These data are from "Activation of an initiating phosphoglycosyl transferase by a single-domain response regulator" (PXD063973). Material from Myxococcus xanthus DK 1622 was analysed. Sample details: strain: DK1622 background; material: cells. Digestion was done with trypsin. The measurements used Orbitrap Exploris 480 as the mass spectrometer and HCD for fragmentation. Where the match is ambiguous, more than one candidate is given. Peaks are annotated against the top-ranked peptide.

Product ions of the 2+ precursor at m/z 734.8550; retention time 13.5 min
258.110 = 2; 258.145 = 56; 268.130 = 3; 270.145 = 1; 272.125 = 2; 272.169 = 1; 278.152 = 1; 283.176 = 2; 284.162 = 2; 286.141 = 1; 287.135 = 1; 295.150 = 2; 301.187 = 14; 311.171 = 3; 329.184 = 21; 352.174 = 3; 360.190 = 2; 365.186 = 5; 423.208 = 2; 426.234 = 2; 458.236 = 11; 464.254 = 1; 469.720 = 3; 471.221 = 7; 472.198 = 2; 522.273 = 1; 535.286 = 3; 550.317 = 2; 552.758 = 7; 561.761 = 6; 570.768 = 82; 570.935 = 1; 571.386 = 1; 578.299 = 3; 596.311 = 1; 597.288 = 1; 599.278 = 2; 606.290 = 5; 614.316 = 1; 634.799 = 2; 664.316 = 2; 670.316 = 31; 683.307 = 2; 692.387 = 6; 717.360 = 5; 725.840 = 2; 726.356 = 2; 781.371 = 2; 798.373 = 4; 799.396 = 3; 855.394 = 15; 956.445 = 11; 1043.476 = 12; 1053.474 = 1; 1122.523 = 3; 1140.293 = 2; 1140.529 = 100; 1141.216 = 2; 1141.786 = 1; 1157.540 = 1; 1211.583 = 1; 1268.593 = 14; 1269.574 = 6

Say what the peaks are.
1140.53 = b(12); 570.77 = y(11)++; 258.15 = b(3); 670.32 = y(6); 329.18 = b(4); 855.39 = y(8); 301.19 = a(4); 1268.59 = y(13); 1043.48 = y(10); 458.24 = y(4); 956.45 = y(9); 471.22 = int(PSTGQ); 561.76 = y(11)-H2O++; 606.29 = y(12)++; 798.37 = y(7); 268.13 = int(PST-H2O); 311.17 = b(4)-H2O; 799.40 = b(9); 1122.52 = b(12)-H2O; 469.72 = y(9)-H2O++; 634.80 = y(13)++; 725.84 = prec-H2O++; 426.23 = b(5); 287.14 = int(TGQ); 596.31 = b(7)-H2O; 597.29 = y(12)-H2O++; 614.32 = b(7); 1211.58 = y(12); 286.14 = int(PST); 272.17 = y(2)

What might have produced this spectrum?
SLGAPSTGQPDEGPR (99%)

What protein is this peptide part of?
Sigma-54 dependent transcriptional regulator, Fis family (MXAN_5041, Q1D2C7), residues 79 to 93.

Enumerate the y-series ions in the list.
y2, y4, y6, y7, y8, y9, y10, y11, y12 and y13.